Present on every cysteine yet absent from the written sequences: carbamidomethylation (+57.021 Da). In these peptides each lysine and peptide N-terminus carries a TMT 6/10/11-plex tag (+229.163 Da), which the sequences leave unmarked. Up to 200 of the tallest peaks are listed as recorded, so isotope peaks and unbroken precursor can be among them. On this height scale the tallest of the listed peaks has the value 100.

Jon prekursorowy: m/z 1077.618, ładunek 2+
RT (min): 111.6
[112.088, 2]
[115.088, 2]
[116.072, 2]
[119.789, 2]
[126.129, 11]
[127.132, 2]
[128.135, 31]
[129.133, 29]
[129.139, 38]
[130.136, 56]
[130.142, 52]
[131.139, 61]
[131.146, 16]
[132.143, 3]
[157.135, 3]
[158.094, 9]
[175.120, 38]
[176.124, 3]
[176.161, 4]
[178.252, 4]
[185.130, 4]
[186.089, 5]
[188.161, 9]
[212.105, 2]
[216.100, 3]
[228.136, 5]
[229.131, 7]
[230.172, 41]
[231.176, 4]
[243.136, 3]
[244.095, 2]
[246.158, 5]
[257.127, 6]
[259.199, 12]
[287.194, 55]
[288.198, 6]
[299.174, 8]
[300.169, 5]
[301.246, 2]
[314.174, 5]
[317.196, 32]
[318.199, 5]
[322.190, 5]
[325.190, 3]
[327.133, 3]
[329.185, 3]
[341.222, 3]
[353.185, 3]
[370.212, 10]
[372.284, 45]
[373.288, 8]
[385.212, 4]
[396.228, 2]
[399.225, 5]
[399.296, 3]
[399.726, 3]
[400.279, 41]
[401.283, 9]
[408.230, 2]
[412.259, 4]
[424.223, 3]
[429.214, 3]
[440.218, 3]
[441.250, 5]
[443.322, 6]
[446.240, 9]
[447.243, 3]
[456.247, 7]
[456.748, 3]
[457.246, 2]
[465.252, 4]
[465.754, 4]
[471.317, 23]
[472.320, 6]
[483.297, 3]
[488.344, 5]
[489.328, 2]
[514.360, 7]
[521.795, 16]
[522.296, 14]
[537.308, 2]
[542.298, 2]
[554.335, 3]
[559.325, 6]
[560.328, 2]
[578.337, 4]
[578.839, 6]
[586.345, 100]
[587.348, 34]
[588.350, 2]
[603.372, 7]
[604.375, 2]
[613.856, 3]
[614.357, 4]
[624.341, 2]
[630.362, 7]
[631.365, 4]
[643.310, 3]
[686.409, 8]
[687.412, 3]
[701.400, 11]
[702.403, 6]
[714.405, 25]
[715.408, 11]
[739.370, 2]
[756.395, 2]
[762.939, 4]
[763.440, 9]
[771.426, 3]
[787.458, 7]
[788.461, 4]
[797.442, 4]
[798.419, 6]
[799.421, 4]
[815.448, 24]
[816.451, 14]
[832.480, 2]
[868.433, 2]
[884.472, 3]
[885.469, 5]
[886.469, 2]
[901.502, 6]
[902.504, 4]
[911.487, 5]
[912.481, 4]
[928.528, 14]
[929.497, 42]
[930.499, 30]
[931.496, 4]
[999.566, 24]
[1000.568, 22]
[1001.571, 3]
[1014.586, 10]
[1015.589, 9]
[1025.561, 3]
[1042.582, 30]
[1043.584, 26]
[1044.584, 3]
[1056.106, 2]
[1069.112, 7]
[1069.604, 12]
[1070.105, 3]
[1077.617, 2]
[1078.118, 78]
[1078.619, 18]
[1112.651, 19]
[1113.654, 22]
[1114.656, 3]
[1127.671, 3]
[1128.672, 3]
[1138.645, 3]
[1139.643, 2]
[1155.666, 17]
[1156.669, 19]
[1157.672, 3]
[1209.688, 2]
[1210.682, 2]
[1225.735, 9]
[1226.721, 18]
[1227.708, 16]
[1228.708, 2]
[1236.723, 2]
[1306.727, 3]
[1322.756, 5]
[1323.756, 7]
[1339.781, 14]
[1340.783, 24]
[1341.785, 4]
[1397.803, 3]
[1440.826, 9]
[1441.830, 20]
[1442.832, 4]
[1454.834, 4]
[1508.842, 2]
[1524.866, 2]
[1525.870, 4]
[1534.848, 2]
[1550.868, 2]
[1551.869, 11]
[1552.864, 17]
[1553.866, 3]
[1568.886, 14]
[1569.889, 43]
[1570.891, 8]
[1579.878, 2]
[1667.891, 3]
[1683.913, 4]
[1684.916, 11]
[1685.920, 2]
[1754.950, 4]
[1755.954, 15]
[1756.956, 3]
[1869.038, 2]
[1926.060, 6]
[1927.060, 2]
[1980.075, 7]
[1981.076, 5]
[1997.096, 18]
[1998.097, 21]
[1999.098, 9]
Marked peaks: 175.120 = y1 | 246.158 = y2 | 317.196 = y3 | 446.240 = y4 | 559.325 = y5 | 630.362 = y6 | 701.400 = y7 | 928.528 = y9 | 999.566 = y10 | 1112.651 = y11 | 1225.735 = y12 | 1440.826 = y14 | 1568.886 = y15 | 1683.913 = y16 | 1754.950 = y17 | 287.194 = b1 | 400.279 = b2 | 471.317 = b3 | 586.345 = b4 | 714.405 = b5 | 815.448 = b6 | 929.497 = b7 | 1042.582 = b8 | 1155.666 = b9 | 1339.781 = b11 | 1524.866 = b13 | 158.094 = y1-NH3 | 229.131 = y2-NH3 | 300.169 = y3-NH3 | 429.214 = y4-NH3 | 542.298 = y5-NH3 | 1550.868 = y15-H2O | 1551.869 = y15-NH3 | 797.442 = b6-H2O | 798.419 = b6-NH3 | 911.487 = b7-H2O | 1025.561 = b8-NH3 | 1138.645 = b9-NH3 | 1209.688 = b10-NH3 | 1322.756 = b11-NH3 | 259.199 = a1 | 372.284 = a2 | 443.322 = a3 | 686.409 = a5 | 787.458 = a6 | 901.502 = a7 | 1014.586 = a8 | 1127.671 = a9 | 1069.112 = p-NH3^2 | 1077.617 = p^2 | 157.135 = int. IA-CO | 185.130 = int. IA | 186.089 = int. NA | 216.100 = int. TN | 228.136 = int. NL | 243.136 = int. IE | 244.095 = int. DQ | 257.127 = int. NAA | 299.174 = int. ALN | 314.174 = int. AIE | 329.185 = int. TNL | 341.222 = int. NLL | 370.212 = int. ALNA | 385.212 = int. AAIE | 412.259 = int. NLLA | 457.246 = int. QTNL | 112.088 = Imm-R-NH3 | 230.172 = intact tag | 126.129 = tag reporter | 127.132 = tag reporter | 128.135 = tag reporter | 129.133 = tag reporter | 129.139 = tag reporter | 130.136 = tag reporter | 130.142 = tag reporter | 131.139 = tag reporter | 131.146 = tag reporter | 132.143 = tag reporter iso1 | 176.124 = y1 iso1 | 231.176 = intact tag iso1 | 288.198 = b1 iso1 | 318.199 = y3 iso1 | 373.288 = a2 iso1 | 401.283 = b2 iso1 | 447.243 = y4 iso1 | 472.320 = b3 iso1 | 560.328 = y5 iso1 | 587.348 = b4 iso1 | 588.350 = b4 iso2 | 631.365 = y6 iso1 | 687.412 = a5 iso1 | 702.403 = y7 iso1 | 715.408 = b5 iso1 | 788.461 = a6 iso1 | 799.421 = b6-NH3 iso1 | 816.451 = b6 iso1 | 902.504 = a7 iso1 | 930.499 = b7 iso1 | 931.496 = b7 iso2 | 1000.568 = y10 iso1 | 1001.571 = y10 iso2 | 1015.589 = a8 iso1 | 1043.584 = b8 iso1 | 1044.584 = b8 iso2 | 1069.604 = p-NH3^2 iso1 | 1070.105 = p-NH3^2 iso2 | 1113.654 = y11 iso1 | 1114.656 = y11 iso2 | 1128.672 = a9 iso1 | 1139.643 = b9-NH3 iso1 | 1156.669 = b9 iso1 | 1157.672 = b9 iso2 | 1210.682 = b10-NH3 iso1 | 1323.756 = b11-NH3 iso1 | 1525.870 = b13 iso1 | 1552.864 = y15-NH3 iso1 | 1553.866 = y15-NH3 iso2
Candidate: GIADQTNLLALNAAIEAAR
Probability: 50%
Also possible: GLADQTNLLALNAAIEAAR (prob. 50%)
I/L variants: identical fragment masses.
Measured neutral mass: 2153.221 Da

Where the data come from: The sample originates from Desulfitobacterium hafniense DCB-2. Recorded for this sample: strain: DCB-2; material: cells; extract: OFF-Gel peptide fraction; fraction: 01. Peptides were generated by digestion with trypsin. Instrument = Orbitrap Fusion Lumos; fragmentation = HCD.